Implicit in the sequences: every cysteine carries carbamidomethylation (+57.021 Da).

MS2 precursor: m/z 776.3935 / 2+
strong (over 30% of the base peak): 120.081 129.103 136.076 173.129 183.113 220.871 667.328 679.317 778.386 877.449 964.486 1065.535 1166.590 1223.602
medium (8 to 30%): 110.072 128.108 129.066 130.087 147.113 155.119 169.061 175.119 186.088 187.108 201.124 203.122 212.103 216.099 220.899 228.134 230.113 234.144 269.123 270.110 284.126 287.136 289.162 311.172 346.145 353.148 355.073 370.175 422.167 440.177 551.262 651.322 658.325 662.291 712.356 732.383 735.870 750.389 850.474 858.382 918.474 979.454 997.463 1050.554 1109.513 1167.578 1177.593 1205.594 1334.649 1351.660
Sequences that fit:
1. VTQGTTSVVQS[+27.9949]FNR: fairly confident, 90%
Modifications: formylation on S11
Molecular formula: C65H106N20O24
Monoisotopic mass: 1550.7689 Da
Precursor error: +2.3 ppm
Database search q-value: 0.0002
Precursor neutral mass: 1550.772 Da
Residues whose order the peaks leave open: V1-T2, S11-F12
Assigned peaks: 120.08 (imm. F), 173.13 (a2), 175.12 (y1), 183.11 (b2-H2O), 186.09 (int QG), 187.11 (int SV), 201.12 (b2), 212.10 (int TQ-H2O), 228.13 (int VQ), 230.11 (int TQ), 269.12 (int TQG-H2O), 287.14 (int TQG), 289.16 (y2), 311.17 (b3-H2O), 551.26 (y4), 662.29 (y5-NH3), 667.33 (y12-H2O^2), 679.32 (y5), 778.39 (y6), 877.45 (y7), 964.49 (y8), 1065.54 (y9), 1166.59 (y10), 1205.59 (y11-H2O), 1223.60 (y11), 1351.66 (y12)

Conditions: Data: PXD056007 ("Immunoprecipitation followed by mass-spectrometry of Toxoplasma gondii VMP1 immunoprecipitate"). This sample is of Toxoplasma gondii RH origin. Experimental condition: strain: RH TIR1; material: tachyzoites grown in human foreskin fibroblasts; genotype: VMP1 auxin-inducible degron, HA-tagged; treatment: no auxin (IAA); time: 48 h post-infection; extract: anti-HA immunoprecipitate. Digestion: trypsin. Instrument: Q Exactive HF, HCD.